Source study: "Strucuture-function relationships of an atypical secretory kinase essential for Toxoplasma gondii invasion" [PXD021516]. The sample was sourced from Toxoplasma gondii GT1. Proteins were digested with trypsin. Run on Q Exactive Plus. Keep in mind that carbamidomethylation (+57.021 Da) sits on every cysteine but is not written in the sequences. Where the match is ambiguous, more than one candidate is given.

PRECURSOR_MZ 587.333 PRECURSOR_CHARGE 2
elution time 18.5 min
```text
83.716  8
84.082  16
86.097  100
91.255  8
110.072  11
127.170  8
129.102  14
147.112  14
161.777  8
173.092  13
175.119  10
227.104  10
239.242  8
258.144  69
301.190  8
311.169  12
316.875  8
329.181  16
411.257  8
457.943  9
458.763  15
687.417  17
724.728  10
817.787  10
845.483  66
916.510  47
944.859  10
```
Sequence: SGLAGTSTRPVK
Chance of being right: 90%
Modifications: none | Chemical formula: C49H88N16O17 | Cleavages seen: 4 of 11 | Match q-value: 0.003 | From protein: Polo kinase (TGGT1_252500, S7VW49) | Taxon: Toxoplasma gondii
What each peak is:
  84.082 imm(K-NH3)
  86.097 imm(L/I)
  129.102 y1-H2O
  147.112 y1
  258.144 b3
  311.169 b4-H2O
  329.181 b4
  458.763 y9(2+)
  687.417 y6
  845.483 y8
  916.510 y9